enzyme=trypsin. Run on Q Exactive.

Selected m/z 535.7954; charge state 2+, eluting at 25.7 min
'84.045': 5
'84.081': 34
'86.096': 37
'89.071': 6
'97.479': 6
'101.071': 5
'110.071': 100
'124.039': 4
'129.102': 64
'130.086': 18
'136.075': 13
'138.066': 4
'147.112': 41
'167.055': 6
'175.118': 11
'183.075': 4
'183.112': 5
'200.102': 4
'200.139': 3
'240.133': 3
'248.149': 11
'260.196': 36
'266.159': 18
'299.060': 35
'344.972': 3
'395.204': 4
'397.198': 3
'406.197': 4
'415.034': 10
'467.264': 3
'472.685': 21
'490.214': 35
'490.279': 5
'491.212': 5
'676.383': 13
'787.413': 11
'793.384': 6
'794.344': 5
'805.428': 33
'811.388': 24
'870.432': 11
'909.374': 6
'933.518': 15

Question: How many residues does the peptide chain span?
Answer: 9 residues.

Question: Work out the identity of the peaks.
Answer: 147.112 (y1 +K), 260.196 (y2 +I), 490.279 (y4 +TE), 676.383 (y6 +SV), 805.428 (y7 +E), 933.518 (y8 +K), 467.264 (y8²⁺), 266.159 (b2 +HK), 395.204 (b3 +E), 811.388 (b7), 406.197 (b7²⁺), 129.102 (y1-H2O), 130.086 (y1-NH3), 787.413 (y7-H2O), 248.149 (b2-H2O), 793.384 (b7-H2O), 397.198 (b7-H2O²⁺), 84.045 (immonium E-H2O), 84.081 (immonium K-NH3), 86.096 (immonium L/I), 110.071 (immonium H)

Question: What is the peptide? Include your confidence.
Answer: HKESVTEIK - 99%

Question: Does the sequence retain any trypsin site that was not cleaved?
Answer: Uncut after K2; total 1.